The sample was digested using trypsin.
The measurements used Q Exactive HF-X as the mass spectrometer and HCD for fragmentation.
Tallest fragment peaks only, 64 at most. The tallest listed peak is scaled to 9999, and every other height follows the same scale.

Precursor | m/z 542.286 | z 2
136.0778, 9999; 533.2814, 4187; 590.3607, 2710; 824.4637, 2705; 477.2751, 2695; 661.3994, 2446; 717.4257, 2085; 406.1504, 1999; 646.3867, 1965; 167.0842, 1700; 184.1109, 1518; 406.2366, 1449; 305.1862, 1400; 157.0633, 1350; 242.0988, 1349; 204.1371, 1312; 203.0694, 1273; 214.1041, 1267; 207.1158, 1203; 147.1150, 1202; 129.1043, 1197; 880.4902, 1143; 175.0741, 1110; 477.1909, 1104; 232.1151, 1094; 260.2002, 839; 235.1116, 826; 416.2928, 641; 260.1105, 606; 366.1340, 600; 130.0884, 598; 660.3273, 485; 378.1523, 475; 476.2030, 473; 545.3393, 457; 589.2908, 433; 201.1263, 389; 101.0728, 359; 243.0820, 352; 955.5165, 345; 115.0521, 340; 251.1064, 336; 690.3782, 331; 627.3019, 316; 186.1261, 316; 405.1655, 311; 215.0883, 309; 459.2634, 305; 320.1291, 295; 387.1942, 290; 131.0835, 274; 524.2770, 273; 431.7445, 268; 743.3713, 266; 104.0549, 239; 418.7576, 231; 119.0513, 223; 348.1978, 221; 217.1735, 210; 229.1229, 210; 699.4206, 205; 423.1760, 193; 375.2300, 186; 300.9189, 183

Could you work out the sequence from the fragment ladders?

Given a precursor m/z of 542.286 and a charge of 2+, the neutral mass equals 1082.557 Da.

y-ion series, C-terminus onward, starting at 19.018 (water plus a proton):
y1 147.1150: +128.0972 = K
y2 204.1371: +57.0221 = G
y3 305.1862: +101.0491 = T
y4 406.2366: +101.0504 = T
y5 477.2751: +71.0385 = A
y6 590.3607: +113.0856 = L/I
y7 661.3994: +71.0387 = A
y8 824.4637: +163.0643 = Y
Gap from the last y ion to MH+: 259.10 = a gap that could be C(+57.02) + V, or M + Q

The b series goes from the N-terminus, and its starting value is a proton (1.007):
b2 260.1105: +259.1032 = a gap that could be C(+57.02) + V, or M + Q
b3 423.1760: +163.0655 = Y

Result: {259.1032}YALATTGK, incomplete where a mass is shown. Read L as L or I.

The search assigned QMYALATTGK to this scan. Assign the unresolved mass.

259.1032 = QM (calculated 259.099)
Whole peptide: calculated 1082.543 Da, measured 1082.557.

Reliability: almost certain, 99%
Ion assignments:
imm Y 136.0778
precursor-H2O²⁺ 533.2814
y6 590.3607
y8 824.4637
y5 477.2751
y7 661.3994
b3-NH3 406.1504
y4 406.2366
y3 305.1862
b2-H2O 242.0988
y2 204.1371
internal YA-CO 207.1158
y1 147.1150
y1-H2O 129.1043
b4-NH3 477.1909
a2 232.1151
internal YA 235.1116
b2 260.1105
y1-NH3 130.0884
b6-H2O 660.3273
b4-H2O 476.2030
b5-H2O 589.2908
a1 101.0728
b2-NH3 243.0820
y2-H2O 186.1261
b3-H2O 405.1655
y5-H2O 459.2634
imm M 104.0549
internal YAL 348.1978
b3 423.1760